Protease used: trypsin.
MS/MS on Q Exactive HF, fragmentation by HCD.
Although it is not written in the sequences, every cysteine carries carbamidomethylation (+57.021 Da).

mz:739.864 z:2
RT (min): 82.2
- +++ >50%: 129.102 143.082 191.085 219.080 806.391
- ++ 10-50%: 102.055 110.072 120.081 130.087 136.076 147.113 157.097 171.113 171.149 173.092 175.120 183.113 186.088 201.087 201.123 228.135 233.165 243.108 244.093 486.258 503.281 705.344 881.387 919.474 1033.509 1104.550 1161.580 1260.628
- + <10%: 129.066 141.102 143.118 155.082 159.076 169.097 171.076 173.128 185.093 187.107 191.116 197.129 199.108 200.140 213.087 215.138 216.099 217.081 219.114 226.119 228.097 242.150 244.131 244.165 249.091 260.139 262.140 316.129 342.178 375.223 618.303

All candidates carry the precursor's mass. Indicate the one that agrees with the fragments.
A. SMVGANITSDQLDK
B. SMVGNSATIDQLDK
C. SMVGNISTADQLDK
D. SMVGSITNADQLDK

Answer: A

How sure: 0.99
Explained peaks:
m/z 129.066: GA internal
m/z 129.102: y1-18
m/z 130.087: y1-17
m/z 147.113: y1
m/z 157.097: VG internal
m/z 186.088: AN internal
m/z 191.085: a2
m/z 197.129: IT-18 internal
m/z 200.140: NI-28 internal
m/z 215.138: IT internal
m/z 216.099: DQ-28 internal
m/z 219.080: b2
m/z 228.135: NI internal
m/z 242.150: QL internal
m/z 243.108: GAN internal
m/z 244.093: DQ internal
m/z 244.131: y2-18
m/z 262.140: y2
m/z 342.178: VGAN internal
m/z 375.223: y3
m/z 486.258: y4-17
m/z 503.281: y4
m/z 618.303: y5
m/z 705.344: y6
m/z 806.391: y7
m/z 919.474: y8
m/z 1033.509: y9
m/z 1104.550: y10
m/z 1161.580: y11
m/z 1260.628: y12